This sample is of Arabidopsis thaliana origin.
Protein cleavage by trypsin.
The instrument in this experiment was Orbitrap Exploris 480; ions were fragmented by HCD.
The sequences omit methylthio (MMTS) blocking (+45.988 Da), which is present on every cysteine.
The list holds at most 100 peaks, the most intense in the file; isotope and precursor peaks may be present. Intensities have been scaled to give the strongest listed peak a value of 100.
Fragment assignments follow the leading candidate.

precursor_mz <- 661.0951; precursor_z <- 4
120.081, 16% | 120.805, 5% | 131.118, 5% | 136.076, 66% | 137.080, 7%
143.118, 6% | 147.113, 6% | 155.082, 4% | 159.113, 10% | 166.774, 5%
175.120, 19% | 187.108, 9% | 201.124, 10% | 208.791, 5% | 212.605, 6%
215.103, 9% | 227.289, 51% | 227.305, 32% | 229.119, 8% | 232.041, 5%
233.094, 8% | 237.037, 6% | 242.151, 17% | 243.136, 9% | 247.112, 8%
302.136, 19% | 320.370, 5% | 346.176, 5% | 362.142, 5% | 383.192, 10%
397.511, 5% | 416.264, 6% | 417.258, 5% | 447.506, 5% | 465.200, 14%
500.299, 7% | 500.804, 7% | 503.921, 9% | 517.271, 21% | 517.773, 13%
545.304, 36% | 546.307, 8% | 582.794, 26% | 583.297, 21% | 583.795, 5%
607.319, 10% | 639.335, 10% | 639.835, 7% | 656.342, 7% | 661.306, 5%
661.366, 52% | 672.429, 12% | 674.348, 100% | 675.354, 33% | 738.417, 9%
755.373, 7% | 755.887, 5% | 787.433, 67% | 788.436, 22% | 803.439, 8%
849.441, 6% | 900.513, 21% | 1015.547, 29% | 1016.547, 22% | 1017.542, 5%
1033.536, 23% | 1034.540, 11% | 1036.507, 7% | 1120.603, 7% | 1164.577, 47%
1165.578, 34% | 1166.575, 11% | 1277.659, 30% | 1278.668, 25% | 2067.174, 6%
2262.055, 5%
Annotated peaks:
* 136.08 = imm Y
* 137.08 = imm Y isotope
* 159.11 = internal SV-CO
* 175.12 = y1
* 187.11 = internal SV
* 201.12 = internal VT
* 215.10 = internal VD
* 229.12 = internal VE
* 242.15 = b2
* 243.14 = internal IE
* 302.14 = internal SVD
* 362.14 = internal TEM
* 416.26 = y3
* 465.20 = internal YSVD
* 517.27 = b9++
* 517.77 = b9++ isotope
* 545.30 = y4
* 546.31 = y4 isotope
* 582.79 = b10++
* 583.30 = b10++ isotope
* 583.80 = b10++ 2nd isotope
* 607.32 = b5
* 639.34 = b11++
* 639.84 = b11++ isotope
* 656.34 = y5-H2O
* 674.35 = y5
* 675.35 = y5 isotope
* 755.37 = b13-H2O++
* 787.43 = y6
* 788.44 = y6 isotope
* 803.44 = b7
* 900.51 = y7
* 1015.55 = y8
* 1016.55 = y8 isotope
* 1017.54 = y8 2nd isotope
* 1033.54 = b9
* 1034.54 = b9 isotope
* 1164.58 = b10
* 1165.58 = b10 isotope
* 1166.58 = b10 2nd isotope
* 1277.66 = b11
* 1278.67 = b11 isotope
Best candidate: IQVEHPVTEMIYSVDLIEEQIR 0.99
PTMs: none
Theoretical neutral mass: 2640.3469 Da
Matched intensity: 72%
Measured neutral mass: 2640.351 Da